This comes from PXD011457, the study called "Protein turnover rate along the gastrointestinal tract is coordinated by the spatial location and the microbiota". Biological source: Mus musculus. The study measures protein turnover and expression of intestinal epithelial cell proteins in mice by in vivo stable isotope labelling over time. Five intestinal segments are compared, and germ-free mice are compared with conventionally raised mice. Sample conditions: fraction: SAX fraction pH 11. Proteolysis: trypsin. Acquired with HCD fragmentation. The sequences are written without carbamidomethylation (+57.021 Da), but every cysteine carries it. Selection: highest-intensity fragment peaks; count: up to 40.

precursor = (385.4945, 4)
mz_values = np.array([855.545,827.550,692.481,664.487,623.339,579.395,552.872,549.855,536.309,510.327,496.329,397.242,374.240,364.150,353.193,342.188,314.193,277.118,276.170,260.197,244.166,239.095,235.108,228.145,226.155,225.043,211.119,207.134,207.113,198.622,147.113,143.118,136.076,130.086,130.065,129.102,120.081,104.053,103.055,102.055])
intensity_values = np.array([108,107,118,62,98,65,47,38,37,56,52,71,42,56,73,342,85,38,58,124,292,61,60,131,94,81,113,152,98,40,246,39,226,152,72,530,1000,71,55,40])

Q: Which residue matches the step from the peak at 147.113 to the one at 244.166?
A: Measured gap 97.053 versus residue mass 97.053: a match to proline (P).

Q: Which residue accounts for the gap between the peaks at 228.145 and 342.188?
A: The two peaks differ by 114.043; this matches asparagine (N), residue mass 114.043.

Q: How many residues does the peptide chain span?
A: Number of residues: 13.

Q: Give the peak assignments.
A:
mz,ion
129.102,y1-H2O
130.086,y1-NH3
136.076,imm Y
147.113,y1
211.119,b2-NH3
226.155,y2-H2O
228.145,b2
244.166,y2
314.193,a3
342.188,b3
397.242,b7 2+
510.327,b9 2+
549.855,y9 2+
579.395,int PVRLL
692.481,int PVRLLL

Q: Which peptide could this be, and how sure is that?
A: ARNVPVRLLLYPK (99%)

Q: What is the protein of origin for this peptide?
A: Acylamino-acid-releasing enzyme (Apeh, Q8R146), residues 692 to 704.

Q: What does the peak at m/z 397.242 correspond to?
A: The ion at m/z 397.242 is b7 2+, corresponding to the first 7 residues (ARNVPVR), charge 2+.

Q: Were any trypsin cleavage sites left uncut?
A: 2 in total, after R2 and R7.